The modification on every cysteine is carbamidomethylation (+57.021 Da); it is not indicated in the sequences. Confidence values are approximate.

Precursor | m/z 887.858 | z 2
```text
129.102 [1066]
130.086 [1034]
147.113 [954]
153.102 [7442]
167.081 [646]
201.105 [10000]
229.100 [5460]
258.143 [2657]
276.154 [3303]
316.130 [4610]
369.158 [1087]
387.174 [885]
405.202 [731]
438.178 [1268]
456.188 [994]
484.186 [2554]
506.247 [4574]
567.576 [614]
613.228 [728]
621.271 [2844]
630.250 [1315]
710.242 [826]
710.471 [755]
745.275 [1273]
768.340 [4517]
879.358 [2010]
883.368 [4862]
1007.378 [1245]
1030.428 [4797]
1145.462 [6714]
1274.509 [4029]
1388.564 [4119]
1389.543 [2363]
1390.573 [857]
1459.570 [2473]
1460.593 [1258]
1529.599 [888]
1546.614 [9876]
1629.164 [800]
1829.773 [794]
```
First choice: PMSANEDFDFDTEEK
ID confidence: secure, 99%
Intensity explained: 83%
Protein: Putative ankyrin repeat domain-containing protein 26-like protein (ANKRD26P1, Q6NSI1)
Organism: Homo sapiens
Precursor neutral mass: 1773.701 Da
Residues whose order the peaks leave open: P1-M2
Fragment annotation:
147.11 → y1
276.15 → y2
405.20 → y3
506.25 → y4
621.27 → y5
768.34 → y6
883.37 → y7
1030.43 → y8
1145.46 → y9
1274.51 → y10
1388.56 → y11
1459.57 → y12
1546.61 → y13
229.10 → b2
316.13 → b3
387.17 → b4
630.25 → b6
745.28 → b7
1007.38 → b9
129.10 → y1-H2O
130.09 → y1-NH3
258.14 → y2-H2O
1529.60 → y13-NH3
369.16 → b4-H2O
484.19 → b5-NH3
613.23 → b6-NH3
201.11 → a2
879.36 → precursor-NH3 2+

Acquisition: Organism: Homo sapiens. Peptides were generated by digestion with trypsin. Fragmentation mode: HCD.